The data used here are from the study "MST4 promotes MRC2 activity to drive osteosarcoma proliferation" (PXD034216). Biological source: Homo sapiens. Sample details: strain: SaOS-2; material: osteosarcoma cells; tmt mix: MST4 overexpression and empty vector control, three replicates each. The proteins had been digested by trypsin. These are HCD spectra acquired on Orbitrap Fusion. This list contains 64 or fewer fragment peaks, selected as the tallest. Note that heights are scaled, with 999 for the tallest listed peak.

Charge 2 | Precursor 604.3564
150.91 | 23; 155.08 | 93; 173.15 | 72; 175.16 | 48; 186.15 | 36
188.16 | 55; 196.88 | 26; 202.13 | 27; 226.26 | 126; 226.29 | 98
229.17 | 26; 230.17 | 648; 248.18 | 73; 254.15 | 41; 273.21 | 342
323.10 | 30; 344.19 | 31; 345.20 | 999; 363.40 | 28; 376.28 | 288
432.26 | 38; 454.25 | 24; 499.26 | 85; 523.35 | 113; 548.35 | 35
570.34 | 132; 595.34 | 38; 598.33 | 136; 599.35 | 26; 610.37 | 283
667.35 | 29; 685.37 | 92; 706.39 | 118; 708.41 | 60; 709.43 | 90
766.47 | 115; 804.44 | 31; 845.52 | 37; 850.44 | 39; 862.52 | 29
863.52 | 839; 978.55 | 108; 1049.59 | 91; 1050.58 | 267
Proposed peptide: [+229.1629]-DPGVSFK[+229.1629]
Reliability: near certain
Modified residues: a TMT 6/10/11-plex tag on the N-terminus and a TMT 6/10/11-plex tag on K7
Share of listed intensity explained: 67%
Backbone bonds with an ion: 6 of 6
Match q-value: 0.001
Protein match: Outer kinetochore KNL1 complex subunit ZWINT (ZWINT, O95229)
Species: Homo sapiens
Residues the ladder does not order: none
Annotation: b1 (345.20); y6 (863.52); intact tag (230.17); y1 (376.28); y3 (610.37); b4 (598.33); a4 (570.34); y5 (766.47); y2 (523.35); int PG (155.08); b5 (685.37); b3 (499.26); int PGV (254.15); y6++ (432.26); precursor-H2O++ (595.34); y6-H2O (845.52); b5-H2O (667.35)